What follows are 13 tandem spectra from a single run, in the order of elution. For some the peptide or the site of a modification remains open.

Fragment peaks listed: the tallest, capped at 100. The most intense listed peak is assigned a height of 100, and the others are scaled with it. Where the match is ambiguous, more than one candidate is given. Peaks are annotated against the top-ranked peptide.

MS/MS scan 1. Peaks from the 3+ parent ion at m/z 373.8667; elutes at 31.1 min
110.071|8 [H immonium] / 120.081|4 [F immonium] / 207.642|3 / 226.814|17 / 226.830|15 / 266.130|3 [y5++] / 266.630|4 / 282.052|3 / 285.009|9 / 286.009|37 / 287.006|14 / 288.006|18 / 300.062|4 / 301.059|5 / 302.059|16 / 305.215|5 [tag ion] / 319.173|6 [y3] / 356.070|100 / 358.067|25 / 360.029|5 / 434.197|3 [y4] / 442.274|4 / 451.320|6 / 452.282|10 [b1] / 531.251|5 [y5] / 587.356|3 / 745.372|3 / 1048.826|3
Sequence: [TMTpro]-FHPDGSR
Confidence: leaning
Precursor neutral mass: 1118.578 Da

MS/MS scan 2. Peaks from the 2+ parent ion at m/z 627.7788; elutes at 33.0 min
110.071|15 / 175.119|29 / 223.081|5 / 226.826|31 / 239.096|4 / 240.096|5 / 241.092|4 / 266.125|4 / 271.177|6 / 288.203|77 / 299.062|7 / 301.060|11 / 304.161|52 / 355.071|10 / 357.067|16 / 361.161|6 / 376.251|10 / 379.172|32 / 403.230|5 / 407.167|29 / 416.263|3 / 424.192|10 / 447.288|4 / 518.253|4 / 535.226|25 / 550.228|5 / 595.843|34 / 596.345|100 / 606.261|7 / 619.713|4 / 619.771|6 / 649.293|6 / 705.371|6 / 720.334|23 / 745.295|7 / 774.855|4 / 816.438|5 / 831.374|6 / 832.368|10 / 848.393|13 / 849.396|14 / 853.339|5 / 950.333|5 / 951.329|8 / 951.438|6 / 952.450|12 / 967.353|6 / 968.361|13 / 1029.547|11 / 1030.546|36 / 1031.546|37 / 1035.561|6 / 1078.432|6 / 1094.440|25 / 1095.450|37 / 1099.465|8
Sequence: unidentified
Precursor neutral mass: 1253.543 Da

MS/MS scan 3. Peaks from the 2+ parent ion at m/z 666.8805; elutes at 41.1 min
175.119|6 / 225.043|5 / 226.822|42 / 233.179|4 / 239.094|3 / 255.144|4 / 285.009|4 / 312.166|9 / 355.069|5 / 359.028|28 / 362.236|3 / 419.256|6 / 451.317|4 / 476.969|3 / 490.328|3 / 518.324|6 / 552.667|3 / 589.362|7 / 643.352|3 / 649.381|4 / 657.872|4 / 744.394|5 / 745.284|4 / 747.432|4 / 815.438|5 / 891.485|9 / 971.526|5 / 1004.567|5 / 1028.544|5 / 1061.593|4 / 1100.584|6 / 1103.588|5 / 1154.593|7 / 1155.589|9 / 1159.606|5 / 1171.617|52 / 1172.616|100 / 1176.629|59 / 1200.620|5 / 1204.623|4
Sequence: none found
Precursor neutral mass: 1331.746 Da

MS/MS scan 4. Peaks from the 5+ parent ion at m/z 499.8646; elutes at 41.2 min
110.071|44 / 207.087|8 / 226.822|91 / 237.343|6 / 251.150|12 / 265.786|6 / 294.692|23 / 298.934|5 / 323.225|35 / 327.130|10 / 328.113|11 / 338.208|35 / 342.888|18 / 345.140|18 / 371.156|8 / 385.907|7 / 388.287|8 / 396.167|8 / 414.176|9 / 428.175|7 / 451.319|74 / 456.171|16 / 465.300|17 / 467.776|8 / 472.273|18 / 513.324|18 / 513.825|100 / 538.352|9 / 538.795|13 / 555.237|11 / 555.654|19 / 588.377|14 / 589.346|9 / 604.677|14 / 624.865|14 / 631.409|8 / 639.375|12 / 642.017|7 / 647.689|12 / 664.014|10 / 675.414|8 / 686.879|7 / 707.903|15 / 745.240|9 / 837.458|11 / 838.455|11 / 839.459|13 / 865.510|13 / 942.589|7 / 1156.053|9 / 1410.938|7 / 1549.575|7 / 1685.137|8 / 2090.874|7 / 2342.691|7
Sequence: unknown
Precursor neutral mass: 2494.287 Da

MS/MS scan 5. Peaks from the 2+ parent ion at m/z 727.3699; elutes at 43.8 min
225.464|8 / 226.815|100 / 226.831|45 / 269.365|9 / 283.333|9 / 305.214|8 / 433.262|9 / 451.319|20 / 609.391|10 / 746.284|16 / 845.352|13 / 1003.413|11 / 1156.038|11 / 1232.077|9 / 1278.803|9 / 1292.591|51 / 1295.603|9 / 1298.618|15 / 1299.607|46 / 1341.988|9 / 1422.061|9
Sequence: no reliable match
Precursor neutral mass: 1452.725 Da

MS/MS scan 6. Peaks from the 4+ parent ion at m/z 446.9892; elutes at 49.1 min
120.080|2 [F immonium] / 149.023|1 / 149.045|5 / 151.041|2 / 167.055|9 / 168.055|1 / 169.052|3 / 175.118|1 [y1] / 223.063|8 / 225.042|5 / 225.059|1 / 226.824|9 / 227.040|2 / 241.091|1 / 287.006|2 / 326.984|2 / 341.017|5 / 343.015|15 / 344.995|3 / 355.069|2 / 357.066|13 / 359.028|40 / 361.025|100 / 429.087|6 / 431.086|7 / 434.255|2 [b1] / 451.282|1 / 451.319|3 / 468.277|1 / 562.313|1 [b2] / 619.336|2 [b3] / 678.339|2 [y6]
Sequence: [TMTpro]-EQGFELVATGHHR
Confidence: leaning
Precursor neutral mass: 1783.928 Da

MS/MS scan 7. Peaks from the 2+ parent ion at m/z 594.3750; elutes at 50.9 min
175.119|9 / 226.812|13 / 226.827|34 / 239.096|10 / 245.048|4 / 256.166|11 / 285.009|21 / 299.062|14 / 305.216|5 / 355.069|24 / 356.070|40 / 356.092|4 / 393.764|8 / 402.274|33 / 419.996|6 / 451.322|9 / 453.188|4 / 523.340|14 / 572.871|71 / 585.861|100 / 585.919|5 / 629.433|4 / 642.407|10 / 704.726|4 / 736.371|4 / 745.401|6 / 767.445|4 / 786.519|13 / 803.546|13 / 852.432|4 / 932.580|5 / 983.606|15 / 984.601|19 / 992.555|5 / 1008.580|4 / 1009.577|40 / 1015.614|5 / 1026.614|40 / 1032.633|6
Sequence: unassigned
Precursor neutral mass: 1186.735 Da

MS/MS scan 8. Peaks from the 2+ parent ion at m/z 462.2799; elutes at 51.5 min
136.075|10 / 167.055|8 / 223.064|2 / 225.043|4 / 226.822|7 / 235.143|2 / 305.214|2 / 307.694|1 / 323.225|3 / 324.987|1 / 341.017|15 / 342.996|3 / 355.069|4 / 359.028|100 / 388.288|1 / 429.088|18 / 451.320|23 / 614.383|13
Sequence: unknown
Precursor neutral mass: 922.545 Da

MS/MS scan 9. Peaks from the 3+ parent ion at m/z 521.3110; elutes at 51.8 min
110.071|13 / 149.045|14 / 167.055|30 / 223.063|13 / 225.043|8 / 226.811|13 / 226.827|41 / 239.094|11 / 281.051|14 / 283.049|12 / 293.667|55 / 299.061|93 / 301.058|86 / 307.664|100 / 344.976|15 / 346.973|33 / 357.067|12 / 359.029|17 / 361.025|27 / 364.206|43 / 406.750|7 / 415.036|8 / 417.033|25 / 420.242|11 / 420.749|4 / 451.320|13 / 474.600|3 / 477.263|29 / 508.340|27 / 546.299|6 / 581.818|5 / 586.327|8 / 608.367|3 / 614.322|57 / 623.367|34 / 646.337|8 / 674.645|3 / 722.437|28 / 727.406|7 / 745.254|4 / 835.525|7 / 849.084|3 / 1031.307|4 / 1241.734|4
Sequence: no reliable match
Precursor neutral mass: 1560.911 Da

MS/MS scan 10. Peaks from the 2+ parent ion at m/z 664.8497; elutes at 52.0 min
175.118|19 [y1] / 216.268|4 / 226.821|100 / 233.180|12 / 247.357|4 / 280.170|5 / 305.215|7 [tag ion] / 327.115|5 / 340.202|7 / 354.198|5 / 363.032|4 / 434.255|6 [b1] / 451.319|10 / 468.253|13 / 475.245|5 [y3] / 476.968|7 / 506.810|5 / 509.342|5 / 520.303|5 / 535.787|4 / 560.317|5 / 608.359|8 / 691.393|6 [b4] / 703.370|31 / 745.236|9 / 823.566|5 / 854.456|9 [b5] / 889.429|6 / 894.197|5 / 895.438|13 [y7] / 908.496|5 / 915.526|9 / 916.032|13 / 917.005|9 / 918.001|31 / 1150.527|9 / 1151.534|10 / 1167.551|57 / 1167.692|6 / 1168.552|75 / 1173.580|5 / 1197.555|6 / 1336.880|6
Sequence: [TMTpro]-EGVTYWNR
Confidence: tentative
Precursor neutral mass: 1327.685 Da

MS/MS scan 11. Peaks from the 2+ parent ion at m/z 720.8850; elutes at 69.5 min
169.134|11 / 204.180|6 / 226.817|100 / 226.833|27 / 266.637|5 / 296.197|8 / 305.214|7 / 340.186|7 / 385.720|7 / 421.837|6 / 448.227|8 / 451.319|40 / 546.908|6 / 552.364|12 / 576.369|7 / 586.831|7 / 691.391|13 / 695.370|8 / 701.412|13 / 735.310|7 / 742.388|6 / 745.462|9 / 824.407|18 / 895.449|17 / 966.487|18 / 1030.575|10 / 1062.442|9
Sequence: no reliable match
Precursor neutral mass: 1439.755 Da

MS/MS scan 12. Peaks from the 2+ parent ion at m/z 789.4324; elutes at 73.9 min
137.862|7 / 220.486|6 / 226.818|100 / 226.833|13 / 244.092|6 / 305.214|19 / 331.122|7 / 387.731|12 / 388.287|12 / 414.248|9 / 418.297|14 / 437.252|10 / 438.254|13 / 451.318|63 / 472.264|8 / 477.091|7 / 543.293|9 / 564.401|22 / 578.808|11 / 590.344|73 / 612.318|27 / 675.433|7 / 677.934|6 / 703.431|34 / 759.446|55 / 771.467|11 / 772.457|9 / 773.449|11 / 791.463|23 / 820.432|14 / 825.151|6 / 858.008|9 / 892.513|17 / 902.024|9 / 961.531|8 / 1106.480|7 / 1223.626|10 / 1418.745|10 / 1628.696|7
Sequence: no peptide assigned
Precursor neutral mass: 1576.850 Da

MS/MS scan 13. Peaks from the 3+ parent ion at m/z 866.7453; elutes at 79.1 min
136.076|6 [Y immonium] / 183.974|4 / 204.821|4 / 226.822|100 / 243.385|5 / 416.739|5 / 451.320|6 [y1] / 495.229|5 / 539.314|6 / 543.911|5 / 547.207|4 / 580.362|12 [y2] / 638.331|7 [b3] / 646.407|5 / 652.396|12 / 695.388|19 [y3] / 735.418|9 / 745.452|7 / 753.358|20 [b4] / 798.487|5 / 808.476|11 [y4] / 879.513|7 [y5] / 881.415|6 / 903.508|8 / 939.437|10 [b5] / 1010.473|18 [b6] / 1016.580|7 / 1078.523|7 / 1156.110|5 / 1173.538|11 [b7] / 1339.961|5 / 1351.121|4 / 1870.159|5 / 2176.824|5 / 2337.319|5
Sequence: [TMTpro]-MAMDWAYSENDTALDEK[TMTpro]
Confidence: confident
Modified residues: a TMTpro tag on the N-terminus and a TMTpro tag on K17 | Formula: C100[13C]14H174N22[15N]4O38S2 | Calculated monoisotopic mass: 2597.2275 Da | Bond coverage: 10 of 16 | Precursor neutral mass: 2597.214 Da

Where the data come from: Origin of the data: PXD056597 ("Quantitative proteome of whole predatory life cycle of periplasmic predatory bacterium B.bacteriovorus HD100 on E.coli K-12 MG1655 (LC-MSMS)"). The biological material was derived from Bdellovibrio bacteriovorus HD100. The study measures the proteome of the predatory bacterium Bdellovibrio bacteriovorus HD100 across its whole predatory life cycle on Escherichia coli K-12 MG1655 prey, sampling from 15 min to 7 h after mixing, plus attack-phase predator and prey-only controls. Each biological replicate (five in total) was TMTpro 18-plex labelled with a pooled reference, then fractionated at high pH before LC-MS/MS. The sample: strain: HD100 and K-12 MG1655; material: cell pellet; genotype: wild type; medium: Ca/HEPES buffer. Digestion was done with trypsin. Spectra from Orbitrap Fusion Lumos.